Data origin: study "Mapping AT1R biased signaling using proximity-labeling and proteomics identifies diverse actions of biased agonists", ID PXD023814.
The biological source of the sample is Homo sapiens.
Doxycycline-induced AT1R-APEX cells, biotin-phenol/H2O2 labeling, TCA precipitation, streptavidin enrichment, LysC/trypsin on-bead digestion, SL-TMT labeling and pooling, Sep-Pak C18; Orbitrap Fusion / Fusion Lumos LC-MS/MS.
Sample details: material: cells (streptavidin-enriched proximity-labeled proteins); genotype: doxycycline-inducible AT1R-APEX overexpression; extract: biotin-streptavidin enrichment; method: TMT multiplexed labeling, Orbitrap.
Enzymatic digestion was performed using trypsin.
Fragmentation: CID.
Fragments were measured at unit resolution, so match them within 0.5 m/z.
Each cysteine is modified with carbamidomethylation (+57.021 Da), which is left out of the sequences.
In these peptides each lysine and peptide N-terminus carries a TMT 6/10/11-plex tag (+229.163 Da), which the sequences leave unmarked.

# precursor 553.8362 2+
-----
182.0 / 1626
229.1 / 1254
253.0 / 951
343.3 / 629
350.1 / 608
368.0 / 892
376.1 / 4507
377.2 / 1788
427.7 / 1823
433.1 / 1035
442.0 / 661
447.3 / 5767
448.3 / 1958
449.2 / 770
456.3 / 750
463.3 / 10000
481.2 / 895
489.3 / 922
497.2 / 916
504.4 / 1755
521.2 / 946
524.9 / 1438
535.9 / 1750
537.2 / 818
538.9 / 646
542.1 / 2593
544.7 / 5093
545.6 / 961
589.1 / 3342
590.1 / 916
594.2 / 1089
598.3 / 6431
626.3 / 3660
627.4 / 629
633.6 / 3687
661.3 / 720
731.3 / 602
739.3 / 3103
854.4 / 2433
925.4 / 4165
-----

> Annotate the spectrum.
mz,ion
182.0,y1
253.0,y2
350.1,y3-H2O
368.0,y3
456.3,b2
481.2,y4
544.7,parent-H2O^2+
594.2,y5
626.3,b4
627.4,b4 13C
739.3,b5
854.4,b6
925.4,b7

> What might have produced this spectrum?
ILGLLDAY
Confidence: very strong

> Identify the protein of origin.
Elongation factor 1-gamma (EEF1G, P26641), residues 138 to 145.

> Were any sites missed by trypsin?
None were missed.